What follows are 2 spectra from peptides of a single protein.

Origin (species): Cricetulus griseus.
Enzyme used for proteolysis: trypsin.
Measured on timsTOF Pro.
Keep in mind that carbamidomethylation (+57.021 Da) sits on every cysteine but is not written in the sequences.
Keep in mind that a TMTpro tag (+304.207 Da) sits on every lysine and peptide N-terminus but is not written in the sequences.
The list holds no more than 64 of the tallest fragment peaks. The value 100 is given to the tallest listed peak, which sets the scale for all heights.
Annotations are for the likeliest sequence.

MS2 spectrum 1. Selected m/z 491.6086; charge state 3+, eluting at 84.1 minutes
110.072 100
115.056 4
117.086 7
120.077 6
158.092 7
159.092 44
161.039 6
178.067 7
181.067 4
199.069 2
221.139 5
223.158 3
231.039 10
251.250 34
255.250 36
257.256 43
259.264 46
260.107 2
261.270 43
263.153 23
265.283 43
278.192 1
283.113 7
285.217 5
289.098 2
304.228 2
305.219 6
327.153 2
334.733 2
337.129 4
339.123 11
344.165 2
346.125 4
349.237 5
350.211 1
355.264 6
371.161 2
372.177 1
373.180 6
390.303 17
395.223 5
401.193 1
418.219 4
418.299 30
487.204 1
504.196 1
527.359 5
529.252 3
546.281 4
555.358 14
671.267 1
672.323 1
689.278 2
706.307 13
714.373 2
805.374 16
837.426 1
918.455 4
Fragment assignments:
110.07 H immonium
158.09 y1-NH3
159.09 W immonium
344.17 y2-NH3
390.30 a1
401.19 y3-NH3
418.22 y3
418.30 b1
527.36 a2
529.25 y4-NH3
546.28 y4
555.36 b2
689.28 y5-NH3
706.31 y5
805.37 y6
918.46 y7
Proposed peptide: LHIVCQGWR - high, 99%

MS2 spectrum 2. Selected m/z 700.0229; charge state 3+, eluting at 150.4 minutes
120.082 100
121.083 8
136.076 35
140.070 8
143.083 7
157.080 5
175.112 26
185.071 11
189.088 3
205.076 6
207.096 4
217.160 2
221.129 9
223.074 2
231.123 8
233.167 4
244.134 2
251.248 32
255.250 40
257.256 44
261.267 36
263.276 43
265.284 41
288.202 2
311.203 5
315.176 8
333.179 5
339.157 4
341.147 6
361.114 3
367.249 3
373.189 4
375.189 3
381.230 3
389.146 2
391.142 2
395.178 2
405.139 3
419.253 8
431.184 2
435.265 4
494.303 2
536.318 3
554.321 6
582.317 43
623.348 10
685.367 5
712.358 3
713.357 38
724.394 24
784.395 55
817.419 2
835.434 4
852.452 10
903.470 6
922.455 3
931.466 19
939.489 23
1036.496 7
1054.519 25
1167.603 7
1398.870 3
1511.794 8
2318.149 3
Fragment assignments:
120.08 F immonium
136.08 Y immonium
189.09 int(TS)
288.20 y2
419.25 b1
435.27 y3
536.32 y4
554.32 a2
582.32 b2
623.35 y5
685.37 a3
713.36 b3
724.39 y6
784.40 b4
835.43 y7-NH3
852.45 y7
903.47 a5
922.46 y8-NH3
931.47 b5
939.49 y8
1036.50 y9-H2O
1054.52 y9
1167.60 y10
Proposed peptide: NYMAFLDSQTSTFIR - high, 99%

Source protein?
Elongator complex protein 1 (Elp1, G3H9F5).

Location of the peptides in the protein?
LHIVCQGWR (359-367), NYMAFLDSQTSTFIR (1119-1133).

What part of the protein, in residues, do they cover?
24 out of 1331 residues (2%).